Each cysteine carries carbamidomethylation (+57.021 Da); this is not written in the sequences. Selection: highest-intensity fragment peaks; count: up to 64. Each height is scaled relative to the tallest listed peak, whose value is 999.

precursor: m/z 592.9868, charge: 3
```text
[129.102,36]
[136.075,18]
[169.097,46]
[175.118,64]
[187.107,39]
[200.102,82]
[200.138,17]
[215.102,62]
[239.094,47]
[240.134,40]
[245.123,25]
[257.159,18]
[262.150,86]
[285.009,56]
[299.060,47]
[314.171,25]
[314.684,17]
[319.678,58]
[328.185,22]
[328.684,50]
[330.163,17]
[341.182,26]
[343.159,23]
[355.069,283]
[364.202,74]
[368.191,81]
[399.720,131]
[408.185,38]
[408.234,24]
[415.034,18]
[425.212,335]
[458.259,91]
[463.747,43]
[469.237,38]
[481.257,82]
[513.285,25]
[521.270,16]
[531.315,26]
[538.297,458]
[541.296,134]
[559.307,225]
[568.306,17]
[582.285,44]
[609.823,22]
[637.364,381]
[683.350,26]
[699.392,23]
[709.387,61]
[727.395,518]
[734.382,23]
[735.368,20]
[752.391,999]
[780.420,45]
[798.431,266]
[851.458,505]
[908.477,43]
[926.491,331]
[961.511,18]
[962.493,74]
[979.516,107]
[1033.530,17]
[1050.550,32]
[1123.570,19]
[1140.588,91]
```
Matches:
1. KTEVTPAAQVDVLYSR (99%)
Mods: none
Monoisotopic mass: 1775.9418 Da
Backbone bonds with an ion: 12 of 15
From protein: Lck-interacting transmembrane adapter 1 (LIME1, Q9H400)
Observed mass: 1775.939 Da
Annotation: [(752.391, "y6"), (727.395, "b7"), (851.458, "y7"), (538.297, "y4"), (637.364, "y5"), (425.212, "y3"), (926.491, "b9"), (798.431, "b8"), (559.307, "b5"), (541.296, "b5-H2O"), (399.720, "b8++"), (979.516, "y8"), (458.259, "b4"), (1140.588, "b11"), (262.150, "y2"), (200.102, "internal-AQ"), (481.257, "y8-H2O++"), (368.191, "internal-PAAQ"), (364.202, "b7++"), (962.493, "y8-NH3"), (175.118, "y1"), (215.102, "internal-VD"), (709.387, "b7-H2O"), (319.678, "b6-H2O++"), (328.684, "b6++"), (169.097, "internal-PA"), (780.420, "b8-H2O"), (582.285, "internal-PAAQVD"), (463.747, "b9++"), (908.477, "b9-H2O"), (240.134, "internal-PAA"), (187.107, "internal-VD-CO"), (408.185, "y3-NH3"), (1050.550, "y9"), (341.182, "b3-H2O"), (531.315, "a5"), (245.123, "y2-NH3"), (314.171, "internal-VDV"), (513.285, "b10++"), (343.159, "internal-QVD"), (734.382, "y6-H2O"), (609.823, "y11++"), (328.185, "internal-DVL"), (735.368, "y6-NH3"), (136.075, "immonium Y"), (961.511, "y8-H2O"), (330.163, "internal-TEV"), (1033.530, "y9-NH3"), (521.270, "y4-NH3")]

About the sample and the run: Taxon: Homo sapiens. Method used for fragmentation: HCD.